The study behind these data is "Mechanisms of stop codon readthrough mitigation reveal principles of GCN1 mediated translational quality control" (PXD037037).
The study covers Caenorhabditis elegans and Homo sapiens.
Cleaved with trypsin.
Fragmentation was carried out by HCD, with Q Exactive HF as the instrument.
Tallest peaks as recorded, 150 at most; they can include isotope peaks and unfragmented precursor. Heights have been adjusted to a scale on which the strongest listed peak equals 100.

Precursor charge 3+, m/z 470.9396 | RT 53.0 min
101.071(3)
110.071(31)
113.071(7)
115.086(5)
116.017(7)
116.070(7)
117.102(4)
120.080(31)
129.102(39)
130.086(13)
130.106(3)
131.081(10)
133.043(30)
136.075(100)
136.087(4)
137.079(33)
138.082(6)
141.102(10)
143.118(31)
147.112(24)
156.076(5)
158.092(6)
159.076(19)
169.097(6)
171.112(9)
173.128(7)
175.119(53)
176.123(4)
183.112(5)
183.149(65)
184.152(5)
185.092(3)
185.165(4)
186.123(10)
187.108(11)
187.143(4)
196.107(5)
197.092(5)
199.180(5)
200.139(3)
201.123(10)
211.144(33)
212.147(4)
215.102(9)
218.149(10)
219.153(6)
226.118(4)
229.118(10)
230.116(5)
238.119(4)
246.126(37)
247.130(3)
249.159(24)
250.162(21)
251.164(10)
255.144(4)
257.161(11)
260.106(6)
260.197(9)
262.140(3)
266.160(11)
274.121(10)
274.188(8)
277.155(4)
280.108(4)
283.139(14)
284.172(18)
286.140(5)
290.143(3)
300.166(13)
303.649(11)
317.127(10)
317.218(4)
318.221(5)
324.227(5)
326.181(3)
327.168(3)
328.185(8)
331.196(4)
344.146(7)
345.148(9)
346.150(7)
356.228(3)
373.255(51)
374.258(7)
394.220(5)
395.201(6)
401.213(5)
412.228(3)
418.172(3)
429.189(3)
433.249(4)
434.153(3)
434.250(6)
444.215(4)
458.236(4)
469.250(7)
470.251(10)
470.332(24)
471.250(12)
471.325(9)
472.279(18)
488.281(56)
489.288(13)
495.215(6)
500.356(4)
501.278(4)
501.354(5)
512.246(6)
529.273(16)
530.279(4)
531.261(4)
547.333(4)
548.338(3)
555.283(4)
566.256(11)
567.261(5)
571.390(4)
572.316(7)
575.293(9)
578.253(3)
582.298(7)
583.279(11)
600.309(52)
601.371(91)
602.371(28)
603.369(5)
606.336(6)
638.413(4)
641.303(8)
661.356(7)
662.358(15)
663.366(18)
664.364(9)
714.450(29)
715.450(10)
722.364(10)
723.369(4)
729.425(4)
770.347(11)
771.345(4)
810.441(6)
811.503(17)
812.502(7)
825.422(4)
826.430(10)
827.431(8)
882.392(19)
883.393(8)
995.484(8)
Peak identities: y5 (601.371); y4 (488.281); y1 (175.119); b6 (600.309); y3 (373.255); y6 (714.450); y5 isotope (602.371); y7 (811.503); b5 (529.273); b2-17 (283.139); b2 (300.166); y4 isotope (489.288); y2-17 (257.161); b6-17 (583.279); y6 isotope (715.450); internal-IDV (328.185); y2 (274.188); y7 isotope (812.502); y3 isotope (374.258); a6 (572.316); b6-18 (582.298); b8 (810.441); y1-17 (158.092); b5-17 (512.246); y5 2nd isotope (603.369); internal-PII (324.227); b3 (401.213); b5 isotope (530.279); a5 (501.278); b4 (458.236); y1 isotope (176.123); y3-17 (356.228)
Sequence: NK(cam)TGAAPIIDVVR (prob. 70%); other (prob. 30%)